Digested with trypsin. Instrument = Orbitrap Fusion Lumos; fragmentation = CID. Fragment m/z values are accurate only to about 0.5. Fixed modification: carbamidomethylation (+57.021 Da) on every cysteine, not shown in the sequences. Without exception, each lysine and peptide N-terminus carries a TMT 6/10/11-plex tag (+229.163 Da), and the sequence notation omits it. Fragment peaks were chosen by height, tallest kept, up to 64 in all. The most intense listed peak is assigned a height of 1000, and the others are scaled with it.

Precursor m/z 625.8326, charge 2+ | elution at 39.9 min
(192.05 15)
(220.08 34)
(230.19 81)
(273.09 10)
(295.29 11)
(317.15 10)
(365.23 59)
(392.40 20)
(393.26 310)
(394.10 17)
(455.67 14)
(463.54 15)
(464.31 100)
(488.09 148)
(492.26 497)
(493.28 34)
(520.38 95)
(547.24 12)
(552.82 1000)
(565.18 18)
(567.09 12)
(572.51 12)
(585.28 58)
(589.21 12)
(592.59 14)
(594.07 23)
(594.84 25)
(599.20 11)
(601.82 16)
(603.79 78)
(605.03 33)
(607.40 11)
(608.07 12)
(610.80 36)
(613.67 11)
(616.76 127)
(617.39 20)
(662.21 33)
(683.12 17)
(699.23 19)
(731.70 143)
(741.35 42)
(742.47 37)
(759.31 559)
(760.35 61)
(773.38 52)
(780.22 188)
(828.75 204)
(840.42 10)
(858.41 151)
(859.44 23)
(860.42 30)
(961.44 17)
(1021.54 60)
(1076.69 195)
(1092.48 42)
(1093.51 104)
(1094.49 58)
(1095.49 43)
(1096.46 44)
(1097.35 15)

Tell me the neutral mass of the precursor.
1249.651 Da, which is the difference m/z − 1.00728 multiplied by 2.

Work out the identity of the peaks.
mz,ion
662.21,y(6)
759.31,y(7)
858.41,y(8)
393.26,b(1)
492.26,b(2)
773.38,b(5)
860.42,b(6)
1076.69,b(8)
741.35,y(7)-H2O
365.23,a(1)
464.31,a(2)
616.76,precursor-H2O^2+
394.10,b(1) iso1
493.28,b(2) iso1
760.35,y(7) iso1
859.44,y(8) iso1

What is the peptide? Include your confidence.
YVPPSSTDR [99%]

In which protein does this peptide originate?
Mucin-1 (MUC1, P15941), residues 1218 to 1226.

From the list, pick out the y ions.
y6, y7 and y8.